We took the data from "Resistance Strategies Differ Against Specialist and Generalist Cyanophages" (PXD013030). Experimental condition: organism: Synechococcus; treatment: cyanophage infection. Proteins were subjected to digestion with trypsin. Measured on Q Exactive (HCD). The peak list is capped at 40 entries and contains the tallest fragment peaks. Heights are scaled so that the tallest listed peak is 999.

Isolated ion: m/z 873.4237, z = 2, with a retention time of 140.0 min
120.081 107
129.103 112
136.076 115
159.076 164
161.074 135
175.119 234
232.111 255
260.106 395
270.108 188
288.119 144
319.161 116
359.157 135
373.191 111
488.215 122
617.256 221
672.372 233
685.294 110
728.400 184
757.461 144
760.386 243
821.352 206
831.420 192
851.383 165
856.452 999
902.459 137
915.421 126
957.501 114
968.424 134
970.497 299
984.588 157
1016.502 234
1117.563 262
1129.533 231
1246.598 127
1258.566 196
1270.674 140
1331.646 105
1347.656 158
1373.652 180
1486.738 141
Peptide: (+57.02)-MAIDEINAAGGVEVDGK (0.70)
Peak labels: 260.11 b2, 232.11 a2, 760.39 y8, 1016.50 y11, 617.26 b5, 831.42 y9, 1373.65 y14, 1486.74 y15, 902.46 y10, 161.07 a1, 915.42 b8, 488.22 b4, 319.16 y3, 129.10 y1-H2O, 373.19 b3